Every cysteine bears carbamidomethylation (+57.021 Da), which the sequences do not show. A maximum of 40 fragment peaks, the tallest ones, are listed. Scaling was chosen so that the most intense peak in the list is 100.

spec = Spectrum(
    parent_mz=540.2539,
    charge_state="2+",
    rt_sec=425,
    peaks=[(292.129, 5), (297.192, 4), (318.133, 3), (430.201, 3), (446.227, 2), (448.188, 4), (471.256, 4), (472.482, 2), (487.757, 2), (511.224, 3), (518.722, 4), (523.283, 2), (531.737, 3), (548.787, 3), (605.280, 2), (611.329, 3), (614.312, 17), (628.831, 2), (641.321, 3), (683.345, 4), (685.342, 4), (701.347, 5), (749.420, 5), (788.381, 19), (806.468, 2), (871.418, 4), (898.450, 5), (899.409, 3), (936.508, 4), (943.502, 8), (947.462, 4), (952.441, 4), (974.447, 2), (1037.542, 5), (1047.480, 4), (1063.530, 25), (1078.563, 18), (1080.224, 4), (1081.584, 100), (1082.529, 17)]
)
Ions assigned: b_2 = 292.129, int PAK = 297.192, y_3 = 318.133, y_4 = 446.227, b_4-H2O = 448.188, precursor-NH3++ = 531.737, y_6 = 614.312, y_7-H2O = 683.345, y_7 = 701.347, y_8 = 788.381, y_9-NH3 = 899.409, b_9 = 974.447
Likeliest peptide: YQSSPAKPDS
Est. probability: 99%
Next best: none in contention
Formula: C46H70N12O18
Error: +0.1 ppm
Intensity explained: 23%
Organism: Homo sapiens
Neutral mass: 1078.493 Da
Specificity: one end was not made by the enzyme
Order not fixed by the main ion series: Y1-Q2, P5-A6, P8-D9

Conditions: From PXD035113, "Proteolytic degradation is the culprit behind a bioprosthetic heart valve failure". This sample is of Homo sapiens origin. Protein digestion was performed with trypsin. MS/MS acquired on maXis.